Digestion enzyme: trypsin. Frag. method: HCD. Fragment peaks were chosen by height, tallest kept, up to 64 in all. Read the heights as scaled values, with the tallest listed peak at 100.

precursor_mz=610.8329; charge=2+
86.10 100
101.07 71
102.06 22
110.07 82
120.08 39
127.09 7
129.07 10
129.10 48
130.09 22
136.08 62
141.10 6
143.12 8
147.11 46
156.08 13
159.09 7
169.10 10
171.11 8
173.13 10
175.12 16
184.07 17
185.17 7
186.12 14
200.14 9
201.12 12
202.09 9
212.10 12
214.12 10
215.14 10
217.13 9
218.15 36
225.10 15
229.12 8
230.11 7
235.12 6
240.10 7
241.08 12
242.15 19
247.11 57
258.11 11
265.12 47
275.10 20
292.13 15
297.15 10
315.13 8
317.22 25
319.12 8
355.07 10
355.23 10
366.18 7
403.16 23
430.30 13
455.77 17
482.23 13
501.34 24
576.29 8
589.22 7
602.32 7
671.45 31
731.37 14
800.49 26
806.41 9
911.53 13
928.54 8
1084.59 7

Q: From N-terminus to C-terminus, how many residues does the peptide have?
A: Its length is 11 residues.

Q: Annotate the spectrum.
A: 86.10 (imm L/I), 101.07 (imm Q), 136.08 (imm Y), 129.10 (y1-H2O), 265.12 (a2), 147.11 (y1), 218.15 (y2), 671.45 (y7), 800.49 (y8), 317.22 (y3), 501.34 (y5), 403.16 (b3-H2O), 130.09 (y1-NH3), 102.06 (a1), 275.10 (b2-H2O), 242.15 (internal GLA), 455.77 (y9-H2O++), 292.13 (internal YQ), 430.30 (y4), 911.53 (y9-NH3), 201.12 (y2-NH3), 258.11 (internal QE), 355.23 (internal GLAL), 200.14 (y2-H2O), 171.11 (internal GL), 928.54 (y9), 315.13 (internal QEG), 143.12 (internal GL-CO), 240.10 (internal QE-H2O), 589.22 (b5-H2O), 230.11 (internal QE-CO)

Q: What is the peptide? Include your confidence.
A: EYQEGLALVAK (prob. 0.99)

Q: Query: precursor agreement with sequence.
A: The m/z should be 610.8297 in theory, so the error is +5.2 ppm.